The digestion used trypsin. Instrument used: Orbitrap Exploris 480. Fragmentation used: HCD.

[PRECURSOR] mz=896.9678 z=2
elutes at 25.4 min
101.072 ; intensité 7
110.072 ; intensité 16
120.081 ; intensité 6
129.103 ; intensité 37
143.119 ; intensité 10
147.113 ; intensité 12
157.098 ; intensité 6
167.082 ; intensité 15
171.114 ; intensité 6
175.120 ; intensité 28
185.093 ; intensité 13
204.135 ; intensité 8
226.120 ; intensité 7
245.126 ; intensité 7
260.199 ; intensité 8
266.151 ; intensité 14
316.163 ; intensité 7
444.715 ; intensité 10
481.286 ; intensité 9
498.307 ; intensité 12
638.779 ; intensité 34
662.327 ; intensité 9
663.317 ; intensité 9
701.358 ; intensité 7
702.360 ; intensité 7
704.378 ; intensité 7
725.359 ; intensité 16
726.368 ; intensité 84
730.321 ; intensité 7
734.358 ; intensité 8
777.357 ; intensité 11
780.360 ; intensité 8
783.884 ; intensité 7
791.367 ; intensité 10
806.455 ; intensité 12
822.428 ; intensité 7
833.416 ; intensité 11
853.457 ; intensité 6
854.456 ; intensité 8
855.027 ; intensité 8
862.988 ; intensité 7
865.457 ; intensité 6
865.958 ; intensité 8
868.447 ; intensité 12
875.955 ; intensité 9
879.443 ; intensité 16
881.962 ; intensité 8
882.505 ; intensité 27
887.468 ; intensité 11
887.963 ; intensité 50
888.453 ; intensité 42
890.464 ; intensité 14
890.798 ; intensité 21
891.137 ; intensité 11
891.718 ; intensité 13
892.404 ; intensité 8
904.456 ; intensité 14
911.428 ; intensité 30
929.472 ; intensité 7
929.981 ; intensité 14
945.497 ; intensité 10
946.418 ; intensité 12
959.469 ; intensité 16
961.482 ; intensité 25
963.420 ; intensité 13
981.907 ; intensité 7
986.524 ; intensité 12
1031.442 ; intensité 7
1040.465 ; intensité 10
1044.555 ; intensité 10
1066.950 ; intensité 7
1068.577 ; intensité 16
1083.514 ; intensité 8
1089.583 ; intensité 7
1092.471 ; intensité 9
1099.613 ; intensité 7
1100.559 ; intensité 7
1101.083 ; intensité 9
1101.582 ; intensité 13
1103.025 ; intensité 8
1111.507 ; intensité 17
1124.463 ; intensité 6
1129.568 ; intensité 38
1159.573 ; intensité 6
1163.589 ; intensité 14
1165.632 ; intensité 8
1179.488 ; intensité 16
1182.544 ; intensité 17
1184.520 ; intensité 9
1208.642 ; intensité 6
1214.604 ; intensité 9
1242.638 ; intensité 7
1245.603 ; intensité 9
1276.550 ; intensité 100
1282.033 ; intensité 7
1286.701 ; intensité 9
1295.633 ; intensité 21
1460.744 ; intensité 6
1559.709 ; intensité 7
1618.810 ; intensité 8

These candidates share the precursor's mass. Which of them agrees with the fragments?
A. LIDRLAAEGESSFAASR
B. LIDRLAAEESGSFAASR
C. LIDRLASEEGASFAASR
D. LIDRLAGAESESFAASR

A. b and y ions that find a matching peak: 15 for A, 13 for B, 10 for C and 10 for D.

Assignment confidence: near certain
Assigned peaks: 120.08 F immonium, 175.12 y1, 245.13 y2-NH3, 316.16 y3-NH3, 481.29 b4-NH3, 498.31 b4, 725.36 y7, 726.37 y14^2+, 783.88 y15^2+, 882.51 b8, 887.96 precursor-H2O^2+, 888.45 precursor-NH3^2+, 911.43 y9, 1040.47 y10, 1068.58 b10, 1111.51 y11, 1182.54 y12, 1242.64 b12, 1295.63 y13, 1460.74 b14, 1618.81 b16
Probable second peptide in the scan: AVPLHDAEAGPAPSVPSEADDATWER, 3+, precursor 896.76. Ions: 171.11 b2, 662.33 y5, 704.38 b7, 777.36 y6, 833.42 b8, 904.46 b9, 961.48 b10, 963.42 y8, 1092.47 y9, 1129.57 b12, 1276.55 y11, 1559.71 y14